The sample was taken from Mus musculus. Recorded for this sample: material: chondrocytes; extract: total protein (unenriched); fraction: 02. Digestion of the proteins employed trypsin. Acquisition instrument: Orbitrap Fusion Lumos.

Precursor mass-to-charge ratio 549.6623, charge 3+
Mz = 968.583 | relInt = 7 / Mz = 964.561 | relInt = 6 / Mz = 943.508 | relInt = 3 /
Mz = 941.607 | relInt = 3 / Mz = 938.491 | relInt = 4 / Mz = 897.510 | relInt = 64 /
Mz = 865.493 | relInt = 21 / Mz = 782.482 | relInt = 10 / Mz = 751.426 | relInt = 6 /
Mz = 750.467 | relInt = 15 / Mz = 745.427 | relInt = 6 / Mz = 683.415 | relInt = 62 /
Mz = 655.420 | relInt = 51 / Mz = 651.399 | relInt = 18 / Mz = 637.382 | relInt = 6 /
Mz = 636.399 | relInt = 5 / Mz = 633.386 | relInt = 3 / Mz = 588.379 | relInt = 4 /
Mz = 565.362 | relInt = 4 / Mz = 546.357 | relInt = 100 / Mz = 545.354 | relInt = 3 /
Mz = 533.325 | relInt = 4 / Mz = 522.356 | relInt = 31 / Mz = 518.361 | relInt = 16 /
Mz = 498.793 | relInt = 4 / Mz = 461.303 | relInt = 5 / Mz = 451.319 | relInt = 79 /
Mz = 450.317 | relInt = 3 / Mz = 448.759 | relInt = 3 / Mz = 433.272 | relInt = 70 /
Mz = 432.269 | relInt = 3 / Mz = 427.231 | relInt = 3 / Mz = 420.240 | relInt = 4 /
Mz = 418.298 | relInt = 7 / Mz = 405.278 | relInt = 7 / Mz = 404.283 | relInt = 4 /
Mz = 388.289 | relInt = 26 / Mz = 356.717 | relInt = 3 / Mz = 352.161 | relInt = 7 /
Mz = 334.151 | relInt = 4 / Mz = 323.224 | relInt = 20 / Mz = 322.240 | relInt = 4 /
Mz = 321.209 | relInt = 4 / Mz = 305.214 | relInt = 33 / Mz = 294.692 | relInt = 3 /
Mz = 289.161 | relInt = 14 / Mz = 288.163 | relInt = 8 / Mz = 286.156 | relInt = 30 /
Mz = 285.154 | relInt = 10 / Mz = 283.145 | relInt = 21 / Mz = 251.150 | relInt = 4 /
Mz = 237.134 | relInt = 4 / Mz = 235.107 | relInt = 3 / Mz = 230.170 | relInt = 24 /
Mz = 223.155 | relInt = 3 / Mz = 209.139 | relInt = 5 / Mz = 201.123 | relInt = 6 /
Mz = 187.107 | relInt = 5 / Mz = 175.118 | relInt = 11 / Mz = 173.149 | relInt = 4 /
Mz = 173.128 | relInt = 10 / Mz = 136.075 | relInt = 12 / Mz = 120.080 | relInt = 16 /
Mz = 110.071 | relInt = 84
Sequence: [TMTpro]-QIHVDVEAK[TMTpro]
Confidence in the match: almost certain
Calculated monoisotopic mass: 1645.9649 Da | Precursor mass error: +0.1 ppm | Bonds covered: 8 of 8 | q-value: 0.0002 | Source protein: Utrophin (Utrn, E9Q6R7) | Residues: 681-689 | Protein's organism: Mus musculus | Precursor neutral mass: 1645.965 Da | Order not fixed by the main ion series: none
Fragment ions:
m/z 110.071: immonium H
m/z 209.139: HV-CO internal
m/z 223.155: IH-CO internal
m/z 237.134: HV internal
m/z 251.150: IH internal
m/z 305.214: intact tag
m/z 352.161: HVD internal
m/z 405.278: a1
m/z 433.272: b1
m/z 451.319: y1
m/z 498.793: b6^2
m/z 518.361: a2
m/z 522.356: y2
m/z 546.357: b2
m/z 633.386: y3-H2O
m/z 651.399: y3
m/z 655.420: a3
m/z 683.415: b3
m/z 750.467: y4
m/z 782.482: b4
m/z 865.493: y5
m/z 897.510: b5
m/z 964.561: y6